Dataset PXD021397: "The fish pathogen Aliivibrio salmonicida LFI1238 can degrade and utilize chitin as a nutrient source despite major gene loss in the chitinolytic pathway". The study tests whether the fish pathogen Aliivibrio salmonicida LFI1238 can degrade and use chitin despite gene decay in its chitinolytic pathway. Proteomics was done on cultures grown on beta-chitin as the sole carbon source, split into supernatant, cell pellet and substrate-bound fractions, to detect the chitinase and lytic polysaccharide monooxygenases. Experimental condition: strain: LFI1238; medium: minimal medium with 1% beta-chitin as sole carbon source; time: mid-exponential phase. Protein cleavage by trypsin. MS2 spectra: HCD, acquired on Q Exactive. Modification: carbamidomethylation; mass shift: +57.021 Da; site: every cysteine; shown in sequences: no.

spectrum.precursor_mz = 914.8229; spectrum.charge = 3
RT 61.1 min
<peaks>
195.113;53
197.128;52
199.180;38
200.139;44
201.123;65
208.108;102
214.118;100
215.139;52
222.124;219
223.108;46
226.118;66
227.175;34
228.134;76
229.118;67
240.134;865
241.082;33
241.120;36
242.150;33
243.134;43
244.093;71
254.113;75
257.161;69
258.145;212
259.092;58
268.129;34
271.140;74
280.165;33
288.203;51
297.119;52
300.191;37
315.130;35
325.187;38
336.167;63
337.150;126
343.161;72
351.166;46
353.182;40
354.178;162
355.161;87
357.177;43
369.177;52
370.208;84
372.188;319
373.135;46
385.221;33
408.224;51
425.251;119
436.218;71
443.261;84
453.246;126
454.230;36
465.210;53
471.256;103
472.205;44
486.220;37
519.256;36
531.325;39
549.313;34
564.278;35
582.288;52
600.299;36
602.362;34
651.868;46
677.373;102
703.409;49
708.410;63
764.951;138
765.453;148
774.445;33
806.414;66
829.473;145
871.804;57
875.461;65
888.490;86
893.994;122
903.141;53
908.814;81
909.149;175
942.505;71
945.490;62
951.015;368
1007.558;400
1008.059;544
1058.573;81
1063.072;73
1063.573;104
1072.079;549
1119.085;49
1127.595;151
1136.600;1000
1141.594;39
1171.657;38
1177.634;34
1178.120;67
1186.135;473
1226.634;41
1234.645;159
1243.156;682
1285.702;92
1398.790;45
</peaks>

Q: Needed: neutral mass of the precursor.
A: 2741.447 Da [(m/z − 1.00728) × 3].

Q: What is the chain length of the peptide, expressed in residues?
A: Residues: 22.

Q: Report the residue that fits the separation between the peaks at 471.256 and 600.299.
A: Measured gap 129.043 versus residue mass 129.043: a match to glutamate (E).

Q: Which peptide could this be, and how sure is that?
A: EKNVEELNEELLNLLREQFNLR
Assignment confidence: 99%

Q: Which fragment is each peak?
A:
* 199.18 = int(LL-CO)
* 200.14 = int(LN-CO)
* 201.12 = int(VE-CO)
* 214.12 = int(NV)
* 215.14 = int(EL-CO)
* 227.18 = int(LL)
* 228.13 = int(LN)
* 229.12 = int(VE)
* 240.13 = b2-H2O
* 241.08 = int(EE-H2O)
* 241.12 = b2-NH3
* 243.13 = int(EL)
* 244.09 = int(NE)
* 258.15 = b2
* 259.09 = int(EE)
* 288.20 = y2
* 343.16 = int(NVE)
* 354.18 = b3-H2O
* 355.16 = b3-NH3
* 357.18 = int(ELN)
* 372.19 = b3
* 373.14 = int(NEE)
* 385.22 = y3-NH3
* 443.26 = a4
* 453.25 = b4-H2O
* 454.23 = b4-NH3
* 471.26 = b4
* 472.21 = int(NVEE)
* 486.22 = int(EELN)
* 549.31 = y4
* 582.29 = b5-H2O
* 600.30 = b5
* 651.87 = y10++
* 677.37 = y5
* 708.41 = y11++
* 764.95 = y12++
* 765.45 = y12++ M+1
* 806.41 = y6
* 829.47 = y13++
* 871.80 = y21+++
* 893.99 = y14++
* 908.81 = precursor-H2O+++
* 909.15 = precursor-NH3+++
* 942.51 = y15-NH3++
* 945.49 = y7-NH3
* 951.02 = y15++
* 1007.56 = y16++
* 1008.06 = y16++ M+1
* 1058.57 = y8-NH3
* 1063.07 = y17-H2O++
* 1063.57 = y17-NH3++
* 1072.08 = y17++
* 1127.60 = y18-H2O++
* 1136.60 = y18++
* 1171.66 = y9-NH3
* 1186.14 = y19++
* 1234.65 = y20-NH3++
* 1243.16 = y20++
* 1285.70 = y10-NH3
* 1398.79 = y11-NH3